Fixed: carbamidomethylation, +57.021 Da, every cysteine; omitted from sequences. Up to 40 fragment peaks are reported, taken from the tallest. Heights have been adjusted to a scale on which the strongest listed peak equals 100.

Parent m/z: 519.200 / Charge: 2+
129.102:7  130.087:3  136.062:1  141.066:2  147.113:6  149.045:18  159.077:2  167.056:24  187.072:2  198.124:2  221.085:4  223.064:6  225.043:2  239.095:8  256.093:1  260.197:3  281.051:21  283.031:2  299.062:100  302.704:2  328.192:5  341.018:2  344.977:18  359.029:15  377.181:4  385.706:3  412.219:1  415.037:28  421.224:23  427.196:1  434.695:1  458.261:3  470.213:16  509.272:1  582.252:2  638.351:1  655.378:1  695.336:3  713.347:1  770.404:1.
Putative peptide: ADS(+79.97)KES(+79.97)LK (highly likely, 90%)
Mods: phosphorylation on S3 and phosphorylation on S6
Formula: C36H66N10O21P2
Calculated mass: 1036.3879 Da
Bond coverage: 4 of 7
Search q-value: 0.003
Taxon: Homo sapiens
Order not shown by the fragments: A1-D2, S3-E5
Peak identities: precursor-H3PO4++ = 470.21, y1-H2O = 129.10, y1 = 147.11, y6-H3PO4++ = 377.18, y1-NH3 = 130.09, y4-H3PO4 = 458.26, y2 = 260.20, b2 = 187.07, a2 = 159.08, y7-H3PO4++ = 434.70, b3-H3PO4 = 256.09, y3 = 427.20

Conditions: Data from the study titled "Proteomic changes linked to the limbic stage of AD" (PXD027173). Sample organism: Homo sapiens. Conditions of this sample: material: brain tissue, CA1 field of hippocampus; clinical group: Alzheimer's disease (Braak stage III-IV); extract: Fe(III)-IMAC phosphopeptide enrichment. Protease used: trypsin. Spectra from Q Exactive HF, fragmentation method HCD.